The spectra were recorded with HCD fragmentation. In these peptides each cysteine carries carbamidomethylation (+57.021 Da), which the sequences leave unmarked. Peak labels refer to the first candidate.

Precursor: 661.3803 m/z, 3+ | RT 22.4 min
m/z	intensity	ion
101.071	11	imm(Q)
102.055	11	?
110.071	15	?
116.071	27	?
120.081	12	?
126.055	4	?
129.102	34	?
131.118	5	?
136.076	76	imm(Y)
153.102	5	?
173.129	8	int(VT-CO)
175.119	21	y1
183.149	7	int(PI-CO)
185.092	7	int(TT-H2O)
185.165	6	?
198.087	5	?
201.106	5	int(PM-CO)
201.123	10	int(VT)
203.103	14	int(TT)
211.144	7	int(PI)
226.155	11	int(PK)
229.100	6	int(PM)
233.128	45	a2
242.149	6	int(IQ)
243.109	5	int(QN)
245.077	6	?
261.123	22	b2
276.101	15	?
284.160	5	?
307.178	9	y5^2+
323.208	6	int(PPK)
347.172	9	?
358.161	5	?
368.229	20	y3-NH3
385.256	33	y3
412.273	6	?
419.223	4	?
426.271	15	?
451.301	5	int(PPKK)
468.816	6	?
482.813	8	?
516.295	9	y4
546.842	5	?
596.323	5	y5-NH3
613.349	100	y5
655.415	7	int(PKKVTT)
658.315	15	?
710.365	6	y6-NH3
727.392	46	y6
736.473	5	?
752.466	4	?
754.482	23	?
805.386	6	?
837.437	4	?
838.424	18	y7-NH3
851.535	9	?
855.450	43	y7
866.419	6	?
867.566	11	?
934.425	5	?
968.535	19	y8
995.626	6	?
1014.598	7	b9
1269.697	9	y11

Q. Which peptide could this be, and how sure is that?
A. YPPKKVTTVIQNPMPIR
Confidence in the match: 99%

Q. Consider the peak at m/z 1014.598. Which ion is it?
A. m/z 1014.598 is assigned as b9, that is, the first 9 residues (YPPKKVTTV), charge 1+.

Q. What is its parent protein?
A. B-cell receptor CD22 (CD22, P20273), residues 417 to 433.